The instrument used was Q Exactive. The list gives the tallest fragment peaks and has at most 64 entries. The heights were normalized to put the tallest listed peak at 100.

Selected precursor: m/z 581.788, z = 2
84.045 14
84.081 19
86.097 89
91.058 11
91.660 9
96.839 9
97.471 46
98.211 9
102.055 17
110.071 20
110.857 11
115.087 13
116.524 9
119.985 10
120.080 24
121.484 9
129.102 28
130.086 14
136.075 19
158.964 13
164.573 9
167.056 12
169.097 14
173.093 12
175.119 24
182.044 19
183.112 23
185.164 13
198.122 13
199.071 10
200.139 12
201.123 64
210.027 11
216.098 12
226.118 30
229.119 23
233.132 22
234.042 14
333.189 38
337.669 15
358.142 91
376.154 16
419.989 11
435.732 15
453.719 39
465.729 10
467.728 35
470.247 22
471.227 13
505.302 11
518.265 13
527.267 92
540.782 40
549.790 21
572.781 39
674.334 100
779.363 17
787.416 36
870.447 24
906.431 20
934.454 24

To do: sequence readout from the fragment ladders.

The precursor's neutral mass is 1161.561 Da, given m/z 581.788 and charge 2+.

y ions: C-terminus first, starting mass water plus a proton (19.018):
y1 175.119: +156.101 = R
y3 333.189: +158.070 = possibly A + S, or G + T
y4 470.247: +137.058 = H
y5 527.267: +57.020 = G
y6 674.334: +147.067 = F
y7 787.416: +113.082 = L/I
y8 934.454: +147.038 = M(+15.99)
The whole peptide (MH+) lies 228.11 above the last y ion, matching possibly D + L/I, or E + V

Stepping through the b ions from the N-terminus, beginning from a proton (1.007):
b2 229.119: +228.112 = possibly D + L/I, or E + V, or M + P
b3 376.154: +147.035 = M(+15.99)

Result: <228.112>M[Oxidation]LFGH<158.070>R, incomplete where a mass is shown. Leu and Ile weigh the same, so both are written L.

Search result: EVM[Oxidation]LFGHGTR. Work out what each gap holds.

228.112: EV, 228.111 by calculation
158.070: GT, 158.069 by calculation
Its calculated mass is 1161.560 Da, and the precursor gives 1161.561.

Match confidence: confident
Peak labels: y1 at 175.12; y3 at 333.19; y4 at 470.25; y5 at 527.27; y6 at 674.33; y6++ at 337.67; y7 at 787.42; y8 at 934.45; y8++ at 467.73; b2 at 229.12; b3 at 376.15; y8-CH4SO at 870.45; y8-CH4SO++ at 435.73; b3-H2O at 358.14; b4-H2O at 471.23; a1 at 102.06; a2 at 201.12; p-CH4SO++ at 549.79; p-H2O++ at 572.78; E-H2O immonium at 84.05; L/I immonium at 86.10; H immonium at 110.07; F immonium at 120.08